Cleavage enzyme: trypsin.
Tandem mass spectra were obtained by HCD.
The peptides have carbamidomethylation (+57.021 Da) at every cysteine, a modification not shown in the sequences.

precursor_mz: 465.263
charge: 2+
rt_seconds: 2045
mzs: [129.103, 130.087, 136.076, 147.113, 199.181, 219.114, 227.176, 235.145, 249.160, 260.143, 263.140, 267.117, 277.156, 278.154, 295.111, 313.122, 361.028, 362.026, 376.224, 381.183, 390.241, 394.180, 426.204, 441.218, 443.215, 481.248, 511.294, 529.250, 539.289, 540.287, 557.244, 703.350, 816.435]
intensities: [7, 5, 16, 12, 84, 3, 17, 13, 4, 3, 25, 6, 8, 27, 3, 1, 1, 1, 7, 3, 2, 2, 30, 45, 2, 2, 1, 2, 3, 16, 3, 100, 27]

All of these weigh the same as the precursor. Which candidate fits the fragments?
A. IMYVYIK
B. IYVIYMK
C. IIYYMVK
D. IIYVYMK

Selected: D, IIYVYMK. Compare the matched b and y ions: 2 for A, 6 for B, 6 for C and 8 for D.

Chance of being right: 0.99
Peak assignments: y5 at 703.350, a2 at 199.181, y3 at 441.218, internal-YVY at 426.204, y2 at 278.154, y6 at 816.435, internal-YV at 263.140, b2 at 227.176, immonium Y at 136.076, y4 at 540.287, internal-YV-CO at 235.145, y1 at 147.113, internal-IY at 277.156, internal-IYV at 376.224, y1-H2O at 129.103, internal-YM-CO at 267.117, y1-NH3 at 130.087, internal-IY-CO at 249.160, internal-YM at 295.111, y2-H2O at 260.143, internal-YVYM at 557.244, internal-IYVY at 539.289, internal-VYM at 394.180, b3 at 390.241